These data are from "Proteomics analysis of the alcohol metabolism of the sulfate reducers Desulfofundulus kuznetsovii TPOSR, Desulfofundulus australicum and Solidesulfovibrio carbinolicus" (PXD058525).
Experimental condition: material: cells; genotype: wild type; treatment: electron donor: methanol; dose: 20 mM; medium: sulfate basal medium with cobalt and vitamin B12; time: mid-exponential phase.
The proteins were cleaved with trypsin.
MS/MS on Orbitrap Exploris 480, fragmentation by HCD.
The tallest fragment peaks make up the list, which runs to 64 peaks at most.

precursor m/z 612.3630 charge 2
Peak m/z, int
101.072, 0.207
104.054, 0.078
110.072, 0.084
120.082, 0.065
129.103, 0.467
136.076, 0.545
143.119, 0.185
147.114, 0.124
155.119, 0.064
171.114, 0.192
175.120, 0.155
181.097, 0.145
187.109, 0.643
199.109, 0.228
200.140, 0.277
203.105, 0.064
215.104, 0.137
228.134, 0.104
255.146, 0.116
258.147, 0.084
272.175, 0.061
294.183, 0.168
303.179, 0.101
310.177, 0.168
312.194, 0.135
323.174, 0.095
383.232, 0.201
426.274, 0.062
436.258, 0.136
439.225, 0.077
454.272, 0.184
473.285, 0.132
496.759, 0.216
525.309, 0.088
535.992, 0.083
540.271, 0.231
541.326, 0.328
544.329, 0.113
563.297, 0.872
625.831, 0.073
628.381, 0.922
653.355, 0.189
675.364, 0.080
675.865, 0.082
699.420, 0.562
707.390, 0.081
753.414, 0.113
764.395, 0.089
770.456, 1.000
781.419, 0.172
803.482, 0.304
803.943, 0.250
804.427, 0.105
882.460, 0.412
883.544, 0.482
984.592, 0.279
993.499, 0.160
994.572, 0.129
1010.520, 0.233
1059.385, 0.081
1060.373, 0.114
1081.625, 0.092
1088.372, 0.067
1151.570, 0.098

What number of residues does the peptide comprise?
A total of 13 residues.

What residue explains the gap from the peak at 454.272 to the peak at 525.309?
Spacing 71.037 -> alanine (A), residue mass 71.037.

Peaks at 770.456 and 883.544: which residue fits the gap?
It works out to 113.088, which fits leucine or isoleucine (L/I) (residue mass 113.084).

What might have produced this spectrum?
AAPTLAAPTVVGR
Estimated probability: 0.99

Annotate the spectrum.
y8 = 770.46, y6 = 628.38, y7 = 699.42, y9 = 883.54, y11++ = 541.33, y10 = 984.59, int(APTL) = 383.23, b5 = 454.27, int(PTL-H2O) = 294.18, y1 = 175.12, b5-H2O = 436.26, int(PTL) = 312.19, b4-H2O = 323.17, b6 = 525.31, a5 = 426.27
Looks chimeric with: DVQTQLTEYK [z=2] - y1 = 147.11, b2 = 215.10, y2 = 310.18, y3 = 439.23, y4 = 540.27, y5 = 653.36, y6 = 781.42, y7 = 882.46, y8 = 1010.52